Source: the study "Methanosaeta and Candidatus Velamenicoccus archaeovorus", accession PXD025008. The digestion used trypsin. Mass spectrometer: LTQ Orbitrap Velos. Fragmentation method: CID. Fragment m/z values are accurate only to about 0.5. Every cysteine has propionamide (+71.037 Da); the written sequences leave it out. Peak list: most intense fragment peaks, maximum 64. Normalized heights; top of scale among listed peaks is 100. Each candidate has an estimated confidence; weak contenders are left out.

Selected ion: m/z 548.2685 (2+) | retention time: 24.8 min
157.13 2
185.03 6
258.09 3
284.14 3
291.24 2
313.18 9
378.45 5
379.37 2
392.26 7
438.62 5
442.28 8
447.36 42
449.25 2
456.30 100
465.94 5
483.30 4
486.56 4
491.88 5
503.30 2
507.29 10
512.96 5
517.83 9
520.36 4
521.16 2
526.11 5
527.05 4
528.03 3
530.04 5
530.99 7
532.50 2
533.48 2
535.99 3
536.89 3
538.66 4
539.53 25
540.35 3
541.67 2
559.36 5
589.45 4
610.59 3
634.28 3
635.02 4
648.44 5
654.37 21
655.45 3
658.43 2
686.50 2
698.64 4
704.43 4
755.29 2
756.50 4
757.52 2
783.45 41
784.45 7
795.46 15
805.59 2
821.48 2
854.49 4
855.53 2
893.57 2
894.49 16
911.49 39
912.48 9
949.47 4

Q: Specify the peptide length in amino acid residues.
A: The peptide is 10 residues long.

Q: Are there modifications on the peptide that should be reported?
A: No modifications to list.

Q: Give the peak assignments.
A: {"291.24": "y3", "392.26": "y4", "507.29": "y5", "654.37": "y6", "783.45": "y7", "911.49": "y8", "456.30": "y8^2", "313.18": "b3", "442.28": "b4", "589.45": "b5", "704.43": "b6", "949.47": "b9", "894.49": "y8-NH3", "447.36": "y8-H2O^2", "157.13": "a2", "539.53": "precursor-H2O^2", "655.45": "y6 isotope", "784.45": "y7 isotope", "912.48": "y8 isotope"}

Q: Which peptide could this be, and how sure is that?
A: AIQEFDTGSK - high, 99%

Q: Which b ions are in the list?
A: b3, b4, b5, b6 and b9.

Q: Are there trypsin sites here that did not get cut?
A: None present.